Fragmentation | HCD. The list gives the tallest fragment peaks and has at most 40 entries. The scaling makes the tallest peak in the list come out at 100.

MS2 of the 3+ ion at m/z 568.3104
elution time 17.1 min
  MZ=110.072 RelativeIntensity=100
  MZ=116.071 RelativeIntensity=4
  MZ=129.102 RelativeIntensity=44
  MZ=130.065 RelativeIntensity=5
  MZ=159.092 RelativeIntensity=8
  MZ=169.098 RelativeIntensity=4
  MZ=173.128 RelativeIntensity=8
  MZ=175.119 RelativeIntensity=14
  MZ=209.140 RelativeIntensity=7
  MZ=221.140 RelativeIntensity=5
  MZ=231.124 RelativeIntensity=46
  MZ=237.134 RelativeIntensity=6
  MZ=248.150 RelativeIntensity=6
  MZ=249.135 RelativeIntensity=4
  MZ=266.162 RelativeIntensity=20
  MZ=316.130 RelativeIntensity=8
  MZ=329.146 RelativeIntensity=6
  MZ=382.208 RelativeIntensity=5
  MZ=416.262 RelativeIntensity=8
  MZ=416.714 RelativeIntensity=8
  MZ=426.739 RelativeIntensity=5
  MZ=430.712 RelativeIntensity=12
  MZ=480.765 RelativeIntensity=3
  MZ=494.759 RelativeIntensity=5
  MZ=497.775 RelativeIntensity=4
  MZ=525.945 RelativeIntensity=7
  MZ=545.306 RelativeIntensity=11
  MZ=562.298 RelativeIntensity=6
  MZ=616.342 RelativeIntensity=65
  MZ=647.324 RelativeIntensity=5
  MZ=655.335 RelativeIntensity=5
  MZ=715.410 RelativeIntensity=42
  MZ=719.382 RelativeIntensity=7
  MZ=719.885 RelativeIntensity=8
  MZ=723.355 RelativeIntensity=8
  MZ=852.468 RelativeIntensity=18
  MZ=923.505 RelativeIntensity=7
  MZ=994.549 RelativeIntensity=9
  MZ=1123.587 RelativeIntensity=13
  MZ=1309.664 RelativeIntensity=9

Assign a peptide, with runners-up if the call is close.
  KHKWEAAHVAEQLR | near certain, 99%

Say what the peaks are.
110.072 -> imm. H, 159.092 -> imm. W, 175.119 -> y_1, 209.140 -> HV-28 internal, 237.134 -> HV internal, 248.150 -> b_2-18, 249.135 -> b_2-17, 266.162 -> b_2, 316.130 -> WE internal, 329.146 -> AEQ internal, 416.262 -> y_3, 426.739 -> y_7^2+, 494.759 -> b_8^2+, 497.775 -> y_9^2+, 545.306 -> y_4, 562.298 -> y_10^2+, 616.342 -> y_5, 655.335 -> y_11^2+, 715.410 -> y_6, 719.382 -> y_12^2+, 719.885 -> y_12^2+ isotope, 852.468 -> y_7, 923.505 -> y_8, 994.549 -> y_9, 1123.587 -> y_10, 1309.664 -> y_11